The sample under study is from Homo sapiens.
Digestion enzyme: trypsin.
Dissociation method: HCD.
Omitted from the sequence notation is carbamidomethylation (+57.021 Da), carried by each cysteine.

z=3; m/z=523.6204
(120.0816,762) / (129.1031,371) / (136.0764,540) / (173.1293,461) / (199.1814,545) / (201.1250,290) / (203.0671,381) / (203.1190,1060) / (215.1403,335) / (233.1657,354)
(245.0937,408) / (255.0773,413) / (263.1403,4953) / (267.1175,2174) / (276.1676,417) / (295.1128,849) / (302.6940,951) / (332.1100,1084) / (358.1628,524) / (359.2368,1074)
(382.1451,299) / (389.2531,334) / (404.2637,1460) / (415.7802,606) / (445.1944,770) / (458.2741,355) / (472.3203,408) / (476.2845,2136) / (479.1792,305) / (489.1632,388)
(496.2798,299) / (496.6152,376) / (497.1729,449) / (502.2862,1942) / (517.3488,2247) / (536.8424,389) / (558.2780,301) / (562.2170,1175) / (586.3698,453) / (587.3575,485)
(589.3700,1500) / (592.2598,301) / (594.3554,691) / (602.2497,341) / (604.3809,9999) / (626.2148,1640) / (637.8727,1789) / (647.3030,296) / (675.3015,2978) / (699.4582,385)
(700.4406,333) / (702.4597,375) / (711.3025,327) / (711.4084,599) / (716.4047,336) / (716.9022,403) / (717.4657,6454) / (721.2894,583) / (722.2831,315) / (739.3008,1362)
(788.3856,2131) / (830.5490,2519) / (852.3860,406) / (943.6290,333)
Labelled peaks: y3 +TRK (404.2637); y4 +L (517.3488); y5 +S (604.3809); y5^2 (302.6940); y6 +L (717.4657); y6^2 (359.2368); y7 +L (830.5490); y7^2 (415.7802); y8 +I (943.6290); y8^2 (472.3203); y9^2 +E (536.8424); y10^2 +D (594.3554); y11^2 +S (637.8727); y12^2 +F (711.4084); b2 +M[+15.9949]F (295.1128); b3 +S (382.1451); b4 +D (497.1729); b5 +E (626.2148); b6 +I (739.3008); b7 +L (852.3860); y1-H2O (129.1031); y5-H2O (586.3698); y5-NH3 (587.3575); y6-H2O (699.4582); y6-NH3 (700.4406); b5-CH4SO (562.2170); b6-CH4SO (675.3015); b6-H2O (721.2894); b7-CH4SO (788.3856); a2 (267.1175); a6 (711.3025); p-CH4SO^3 (502.2862); internal LS-CO (173.1293); internal LS (201.1250); internal SD (203.0671); internal LT (215.1403); internal SDE (332.1100); internal DEI (358.1628); internal SDEI (445.1944); internal SLTR (458.2741); internal FSDE (479.1792); imm F (120.0816)
Suggested sequence: M[+15.9949]FSDEILLSLTRK
Confidence in the match: almost certain
Mass error: +7.3 ppm; Protein's organism: Homo sapiens; Neutral mass: 1567.839 Da